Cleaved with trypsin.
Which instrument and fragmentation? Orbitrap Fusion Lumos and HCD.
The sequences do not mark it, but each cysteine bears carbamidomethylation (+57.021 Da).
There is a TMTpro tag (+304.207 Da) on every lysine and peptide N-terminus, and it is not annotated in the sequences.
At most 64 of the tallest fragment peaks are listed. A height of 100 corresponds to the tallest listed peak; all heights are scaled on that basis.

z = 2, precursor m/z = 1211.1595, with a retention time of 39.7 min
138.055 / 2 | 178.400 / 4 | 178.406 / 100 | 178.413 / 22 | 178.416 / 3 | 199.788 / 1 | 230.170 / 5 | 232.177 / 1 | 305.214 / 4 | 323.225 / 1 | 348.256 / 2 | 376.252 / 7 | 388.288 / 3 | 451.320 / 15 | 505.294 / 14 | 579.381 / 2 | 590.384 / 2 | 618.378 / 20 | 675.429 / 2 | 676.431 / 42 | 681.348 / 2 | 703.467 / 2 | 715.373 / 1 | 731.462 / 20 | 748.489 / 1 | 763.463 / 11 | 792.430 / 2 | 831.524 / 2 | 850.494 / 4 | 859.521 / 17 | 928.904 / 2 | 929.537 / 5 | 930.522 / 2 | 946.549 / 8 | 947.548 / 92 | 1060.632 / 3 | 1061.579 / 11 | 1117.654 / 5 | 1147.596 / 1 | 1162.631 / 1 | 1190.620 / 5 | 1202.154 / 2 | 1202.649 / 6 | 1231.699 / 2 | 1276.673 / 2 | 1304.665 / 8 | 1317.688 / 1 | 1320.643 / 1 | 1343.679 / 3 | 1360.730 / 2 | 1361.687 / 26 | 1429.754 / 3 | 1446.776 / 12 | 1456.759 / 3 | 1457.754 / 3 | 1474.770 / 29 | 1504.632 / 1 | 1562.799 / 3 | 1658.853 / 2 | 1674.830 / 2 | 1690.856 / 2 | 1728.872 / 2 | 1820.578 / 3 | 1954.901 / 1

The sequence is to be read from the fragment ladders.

The precursor, m/z 1211.1595 with charge state 2+, has neutral mass 2420.304 Da.

The y ions, taken from the C-terminus, build up from water plus a proton (19.018):
y1 451.320: +432.302 = K(+304.21)
y2 579.381: +128.061 = Q
y3 676.431: +97.050 = P
y4 763.463: +87.032 = S
y5 850.494: +87.031 = S
y6 947.548: +97.054 = P
y7 1060.632: +113.084 = L/I
y8 1117.654: +57.022 = G
y9 1231.699: +114.045 = N
y10 1360.730: +129.031 = E
y12 1562.799: +202.069 = a gap that could be A + M, or D + S
y13 1690.856: +128.057 = Q
From the final y ion to the full peptide (MH+): 730.46 = unidentified residues

The b ions, taken from the N-terminus, build up from a proton (1.007):
b1 376.252: +375.245 = A with the terminal +304.21
b2 505.294: +129.042 = E
b3 618.378: +113.084 = L/I
b4 731.462: +113.084 = L/I
b5 859.521: +128.059 = Q
b6 946.549: +87.028 = S
b7 1061.579: +115.030 = D
b8 1190.620: +129.041 = E
b9 1304.665: +114.045 = N
b10 1361.687: +57.022 = G
b11 1474.770: +113.083 = L/I
b13 1658.853: +184.083 = a gap that could be P + S

The sequence assigned to this spectrum is AELLQSDENGIPSSPQK, and its computed mass is 2420.304 Da. Telling L from I takes more than these masses.

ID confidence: 99%
Assigned peaks:
305.214 → intact tag
348.256 → a(1)
376.252 → b(1)
451.320 → y(1)
505.294 → b(2)
579.381 → y(2)
590.384 → a(3)
618.378 → b(3)
676.431 → y(3)
703.467 → a(4)
731.462 → b(4)
763.463 → y(4)
831.524 → a(5)
850.494 → y(5)
859.521 → b(5)
930.522 → y(6)-17
946.549 → b(6)
947.548 → y(6)
1060.632 → y(7)
1061.579 → b(7)
1117.654 → y(8)
1162.631 → a(8)
1190.620 → b(8)
1202.154 → parent-18^2
1202.649 → parent-17^2
1231.699 → y(9)
1276.673 → a(9)
1304.665 → b(9)
1343.679 → b(10)-18
1360.730 → y(10)
1361.687 → b(10)
1446.776 → a(11)
1456.759 → b(11)-18
1457.754 → b(11)-17
1474.770 → b(11)
1562.799 → y(12)
1658.853 → b(13)
1690.856 → y(13)
1728.872 → b(14)-17